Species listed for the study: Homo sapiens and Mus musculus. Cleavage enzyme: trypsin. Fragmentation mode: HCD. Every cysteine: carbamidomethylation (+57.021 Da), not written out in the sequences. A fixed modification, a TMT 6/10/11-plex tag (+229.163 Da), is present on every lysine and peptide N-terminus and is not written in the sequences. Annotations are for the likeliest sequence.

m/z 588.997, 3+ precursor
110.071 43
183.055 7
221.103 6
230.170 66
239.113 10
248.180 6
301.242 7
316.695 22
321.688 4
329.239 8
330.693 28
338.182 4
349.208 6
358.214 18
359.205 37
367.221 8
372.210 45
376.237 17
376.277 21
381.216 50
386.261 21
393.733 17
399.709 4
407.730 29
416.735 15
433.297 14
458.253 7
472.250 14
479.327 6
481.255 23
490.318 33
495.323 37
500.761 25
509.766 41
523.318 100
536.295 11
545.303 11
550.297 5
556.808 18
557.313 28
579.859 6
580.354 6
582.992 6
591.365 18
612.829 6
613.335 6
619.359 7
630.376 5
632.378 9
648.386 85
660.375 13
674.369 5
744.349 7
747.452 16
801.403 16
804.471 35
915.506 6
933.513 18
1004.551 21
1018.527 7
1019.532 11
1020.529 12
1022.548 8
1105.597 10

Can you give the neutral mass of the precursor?
A neutral mass of 1763.969 Da follows from (m/z − 1.00728) × 3.

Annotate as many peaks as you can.
- 376.277: y1+
- 490.318: y2+
- 591.365: y3+
- 648.386: y4+
- 747.452: y5+
- 804.471: y6+
- 933.513: y7+
- 1004.551: y8+
- 1105.597: y9+
- 329.239: b1+
- 386.261: b2+
- 523.318: b3+
- 660.375: b4+
- 330.693: b4++
- 381.216: b5++
- 416.735: b6++
- 481.255: b7++
- 1018.527: b8+
- 509.766: b8++
- 630.376: y4-H2O+
- 393.733: y6-H2O++
- 915.506: y7-H2O+
- 458.253: y7-H2O++
- 612.829: y10-H2O++
- 321.688: b4-H2O++
- 372.210: b5-H2O++
- 407.730: b6-H2O++
- 472.250: b7-H2O++
- 500.761: b8-H2O++
- 550.297: b9-H2O++
- 301.242: a1+
- 495.323: a3+
- 632.378: a4+
- 582.992: precursor-H2O+++
- 221.103: internal-HT-H2O
- 239.113: internal-HT
- 110.071: imm H
- 230.170: cleaved tag
- 613.335: y10-H2O++ 13C

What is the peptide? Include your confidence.
#1 VGHHTAEGVGTNK [99%]

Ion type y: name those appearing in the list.
y1, y2, y3, y4, y5, y6, y7, y8 and y9.

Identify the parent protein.
Double-stranded RNA-binding protein Staufen homolog 1 (Stau1, Q9Z108, Mus musculus), residues 235 to 247.

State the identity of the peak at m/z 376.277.
The signal at m/z 376.277 corresponds to y1+, namely the last residue (K), charge 1+.

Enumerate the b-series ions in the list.
b1, b2, b3, b4, b5, b6, b7 and b8.